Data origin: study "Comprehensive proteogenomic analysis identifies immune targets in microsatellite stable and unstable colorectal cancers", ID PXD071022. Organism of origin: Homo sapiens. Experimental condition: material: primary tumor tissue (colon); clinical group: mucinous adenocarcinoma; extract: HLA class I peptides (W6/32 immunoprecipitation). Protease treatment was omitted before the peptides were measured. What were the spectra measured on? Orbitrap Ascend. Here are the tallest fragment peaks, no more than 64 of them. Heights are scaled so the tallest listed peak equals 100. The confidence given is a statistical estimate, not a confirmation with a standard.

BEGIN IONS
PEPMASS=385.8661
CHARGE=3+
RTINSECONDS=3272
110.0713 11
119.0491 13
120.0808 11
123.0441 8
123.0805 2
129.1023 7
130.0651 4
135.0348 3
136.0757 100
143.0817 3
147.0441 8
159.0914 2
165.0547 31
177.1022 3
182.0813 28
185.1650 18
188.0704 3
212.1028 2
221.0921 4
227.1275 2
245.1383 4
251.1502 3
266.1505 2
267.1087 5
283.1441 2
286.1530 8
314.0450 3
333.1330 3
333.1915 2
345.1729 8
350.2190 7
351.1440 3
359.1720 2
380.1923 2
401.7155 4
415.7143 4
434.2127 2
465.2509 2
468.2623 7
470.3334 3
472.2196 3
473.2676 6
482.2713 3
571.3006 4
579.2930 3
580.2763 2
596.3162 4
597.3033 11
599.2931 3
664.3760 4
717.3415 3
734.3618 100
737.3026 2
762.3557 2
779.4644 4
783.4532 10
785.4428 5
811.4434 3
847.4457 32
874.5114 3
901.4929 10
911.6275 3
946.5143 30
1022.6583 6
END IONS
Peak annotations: 182.0813 -> y1, 472.2196 -> y7(2+), 350.2190 -> b3, 664.3760 -> b6, 811.4434 -> b7, 185.1650 -> a2, 783.4532 -> a7, 380.1923 -> parent-17(3+), 333.1915 -> int KGF, 110.0713 -> Imm-H, 120.0808 -> Imm-F, 136.0757 -> Imm-Y
Rank 1: VIHEKGFYY
Match confidence: confident, 99%
PTMs: none
Precursor mass error: +0.4 ppm
Backbone bonds with an ion: 5 of 8
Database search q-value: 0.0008
Protein's organism: Homo sapiens
Neutral mass: 1154.576 Da
Order not shown by the fragments: V1-I2, E4-G6